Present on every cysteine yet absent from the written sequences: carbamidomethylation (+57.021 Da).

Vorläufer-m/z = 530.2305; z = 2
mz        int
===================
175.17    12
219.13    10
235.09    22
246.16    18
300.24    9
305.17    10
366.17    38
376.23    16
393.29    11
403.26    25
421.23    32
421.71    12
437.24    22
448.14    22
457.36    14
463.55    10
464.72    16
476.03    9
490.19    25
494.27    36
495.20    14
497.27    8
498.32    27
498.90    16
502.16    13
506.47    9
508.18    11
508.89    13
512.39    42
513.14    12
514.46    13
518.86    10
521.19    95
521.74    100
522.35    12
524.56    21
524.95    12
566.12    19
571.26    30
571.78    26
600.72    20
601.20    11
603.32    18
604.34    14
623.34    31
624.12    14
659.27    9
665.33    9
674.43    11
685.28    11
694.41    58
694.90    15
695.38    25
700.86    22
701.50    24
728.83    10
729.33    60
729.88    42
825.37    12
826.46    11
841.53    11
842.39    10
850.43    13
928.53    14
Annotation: 175.17 y1 +R, 246.16 y2 +A, 393.29 y3 +F, 494.27 y4 +T, 623.34 y5 +E, 694.41 y6 +A, 841.53 y7 +M(ox), 421.23 y7^2+, 928.53 y8 +S, 464.72 y8^2+, 219.13 b2 +MS, 366.17 b3 +M(ox), 437.24 b4 +A, 566.12 b5 +E, 376.23 y3-NH3, 521.19 prec-H2O^2+, 495.20 y4 M+1
Proposed sequence: MSM(ox)AETFAR
ID confidence: 90%
Competing matches: M(ox)SMAETFAR (confidence 5%)
Mods: oxidation on M3
Elemental formula: C43H70N12O15S2
Monoisotopic mass: 1058.4525 Da
Intensity explained: 34%
Backbone bonds with an ion: 8 of 8
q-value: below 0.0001
Protein match: Mitochondrial-processing peptidase subunit beta (AB1Y20_022992, A0AB34JEX8)
Residues: 405-413
Species: Prymnesium parvum
Residues the ladder does not order: none

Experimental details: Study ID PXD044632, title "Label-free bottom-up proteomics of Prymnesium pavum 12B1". Sample source (organism): Prymnesium parvum. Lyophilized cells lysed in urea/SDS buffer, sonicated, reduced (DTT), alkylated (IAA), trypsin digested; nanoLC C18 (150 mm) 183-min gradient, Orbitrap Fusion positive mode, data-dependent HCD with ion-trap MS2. Conditions of this sample: strain: 12B1; material: lyophilized cell pellet; extract: tryptic peptides (urea/SDS lysate). The protease here was trypsin. Fragmentation: CID; instrument: Orbitrap Fusion. Fragment m/z values are accurate only to about 0.5.